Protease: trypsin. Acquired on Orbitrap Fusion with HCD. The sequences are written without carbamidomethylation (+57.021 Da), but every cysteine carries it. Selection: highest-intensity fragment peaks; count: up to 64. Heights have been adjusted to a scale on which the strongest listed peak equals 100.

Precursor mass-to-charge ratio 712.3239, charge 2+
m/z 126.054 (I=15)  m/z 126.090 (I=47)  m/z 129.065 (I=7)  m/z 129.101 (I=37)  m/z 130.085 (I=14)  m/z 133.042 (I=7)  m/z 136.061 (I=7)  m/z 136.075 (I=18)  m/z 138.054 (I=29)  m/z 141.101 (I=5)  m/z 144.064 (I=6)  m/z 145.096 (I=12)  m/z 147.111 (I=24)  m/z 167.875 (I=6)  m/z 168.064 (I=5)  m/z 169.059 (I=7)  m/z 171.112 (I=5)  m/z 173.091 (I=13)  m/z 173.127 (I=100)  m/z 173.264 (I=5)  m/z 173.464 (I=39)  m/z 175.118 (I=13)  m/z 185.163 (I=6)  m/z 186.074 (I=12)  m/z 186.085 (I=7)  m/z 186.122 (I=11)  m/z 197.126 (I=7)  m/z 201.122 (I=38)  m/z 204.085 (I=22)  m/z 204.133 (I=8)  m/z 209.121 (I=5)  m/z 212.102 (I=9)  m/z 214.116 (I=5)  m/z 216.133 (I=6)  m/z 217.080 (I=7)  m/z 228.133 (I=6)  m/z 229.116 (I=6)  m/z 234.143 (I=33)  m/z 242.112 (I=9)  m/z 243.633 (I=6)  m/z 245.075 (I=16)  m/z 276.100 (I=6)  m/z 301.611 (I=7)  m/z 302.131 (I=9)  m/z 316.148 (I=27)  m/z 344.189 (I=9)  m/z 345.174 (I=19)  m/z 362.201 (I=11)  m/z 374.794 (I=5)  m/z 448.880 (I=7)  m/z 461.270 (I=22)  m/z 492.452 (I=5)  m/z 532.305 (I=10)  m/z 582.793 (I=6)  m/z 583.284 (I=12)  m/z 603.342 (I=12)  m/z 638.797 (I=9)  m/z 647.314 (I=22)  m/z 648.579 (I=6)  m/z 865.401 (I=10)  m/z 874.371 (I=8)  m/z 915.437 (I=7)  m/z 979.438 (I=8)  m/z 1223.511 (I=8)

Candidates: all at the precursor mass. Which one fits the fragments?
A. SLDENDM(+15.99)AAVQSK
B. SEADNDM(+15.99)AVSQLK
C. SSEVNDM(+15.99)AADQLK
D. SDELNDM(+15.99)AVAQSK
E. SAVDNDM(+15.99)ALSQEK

A fits best. The number of matched b and y ions is 11 for A, 2 for B, 1 for C, 7 for D and 1 for E.

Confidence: 99%
Ions assigned: {"y1-H2O": 129.101, "y1-NH3": 130.085, "y1": 147.111, "a2": 173.127, "b2": 201.122, "y2-H2O": 216.133, "y2": 234.143, "b3": 316.148, "y3-H2O": 344.189, "y3-NH3": 345.174, "y3": 362.201, "y4": 461.270, "y5": 532.305, "y6": 603.342, "y8": 865.401, "y9": 979.438, "y11": 1223.511}